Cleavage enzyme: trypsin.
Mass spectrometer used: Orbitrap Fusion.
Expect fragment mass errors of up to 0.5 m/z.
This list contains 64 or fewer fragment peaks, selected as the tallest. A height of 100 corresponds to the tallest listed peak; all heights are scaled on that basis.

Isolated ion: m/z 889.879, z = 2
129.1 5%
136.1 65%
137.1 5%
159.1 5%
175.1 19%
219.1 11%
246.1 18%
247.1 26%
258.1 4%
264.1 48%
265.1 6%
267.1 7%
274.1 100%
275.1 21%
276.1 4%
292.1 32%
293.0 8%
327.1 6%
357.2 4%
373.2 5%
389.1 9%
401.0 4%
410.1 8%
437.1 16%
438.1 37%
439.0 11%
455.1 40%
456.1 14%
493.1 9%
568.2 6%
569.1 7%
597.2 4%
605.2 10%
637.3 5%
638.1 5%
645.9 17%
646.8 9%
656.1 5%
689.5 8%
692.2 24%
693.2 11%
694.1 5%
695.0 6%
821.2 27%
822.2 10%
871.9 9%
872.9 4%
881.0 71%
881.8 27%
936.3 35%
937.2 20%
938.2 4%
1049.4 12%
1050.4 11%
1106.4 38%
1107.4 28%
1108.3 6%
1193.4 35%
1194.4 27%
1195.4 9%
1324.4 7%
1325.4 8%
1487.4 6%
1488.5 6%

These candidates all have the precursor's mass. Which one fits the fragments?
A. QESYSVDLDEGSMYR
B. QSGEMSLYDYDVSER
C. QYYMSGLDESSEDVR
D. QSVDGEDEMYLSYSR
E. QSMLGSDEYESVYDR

C, QYYMSGLDESSEDVR.

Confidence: 0.99
Peaks accounted for: Imm-Y 136.1, y1+ 175.1, a2+ 264.1, y2+ 274.1, b2+ 292.1, y3+ 389.1, b3-H2O+ 437.1, b3-NH3+ 438.1, b3-NH3+ M+1 439.0, b3+ 455.1, b3+ M+1 456.1, b4-H2O+ 568.2, b4-NH3+ 569.1, y11++ 597.2, y5+ 605.2, b5-NH3+ 656.1, y6+ 692.2, y6+ M+1 693.2, y7+ 821.2, y7+ M+1 822.2, p-H2O++ 881.0, y8+ 936.3, y8+ M+1 937.2, y9+ 1049.4, y10+ 1106.4, y10+ M+1 1107.4, y11+ 1193.4, y11+ M+1 1194.4, y12+ 1324.4, b13-H2O+ 1487.4, b13-NH3+ 1488.5